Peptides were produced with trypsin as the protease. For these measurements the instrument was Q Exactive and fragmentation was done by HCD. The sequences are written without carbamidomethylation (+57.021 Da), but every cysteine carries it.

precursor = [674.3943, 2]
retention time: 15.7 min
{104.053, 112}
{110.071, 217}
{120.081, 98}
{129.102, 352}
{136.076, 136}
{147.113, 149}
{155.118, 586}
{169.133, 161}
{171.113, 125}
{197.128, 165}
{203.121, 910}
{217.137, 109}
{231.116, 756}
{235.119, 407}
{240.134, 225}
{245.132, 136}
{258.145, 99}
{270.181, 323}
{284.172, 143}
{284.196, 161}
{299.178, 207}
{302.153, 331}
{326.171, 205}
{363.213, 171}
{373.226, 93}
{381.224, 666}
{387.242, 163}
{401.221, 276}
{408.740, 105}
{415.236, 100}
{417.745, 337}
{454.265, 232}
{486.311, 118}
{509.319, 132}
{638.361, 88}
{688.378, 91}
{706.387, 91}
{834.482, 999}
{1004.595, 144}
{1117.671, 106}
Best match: VMLGLPVEKPHK 99%
Monoisotopic mass: 1346.7744 Da
Mass error: -0.3 ppm
Matched intensity: 83%
Bonds covered: 9 of 11
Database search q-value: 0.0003
Explained peaks: 104.053 -> Imm-M, 110.071 -> Imm-H, 129.102 -> y1-H2O+, 147.113 -> y1+, 169.133 -> PV-CO internal, 171.113 -> LG internal, 197.128 -> PV internal, 203.121 -> a2+, 217.137 -> ML-CO internal, 231.116 -> b2+, 235.119 -> PH internal, 240.134 -> EK-H2O internal, 245.132 -> ML internal, 258.145 -> EK internal, 284.172 -> y2+, 284.196 -> LGL internal, 302.153 -> MLG internal, 326.171 -> PVE internal, 363.213 -> y3-H2O+, 373.226 -> a4+, 381.224 -> y3+, 401.221 -> b4+, 408.740 -> y7-H2O++, 415.236 -> MLGL internal, 417.745 -> y7++, 454.265 -> PVEK internal, 509.319 -> y4+, 638.361 -> y5+, 688.378 -> PVEKPH internal, 834.482 -> y7+, 1004.595 -> y9+, 1117.671 -> y10+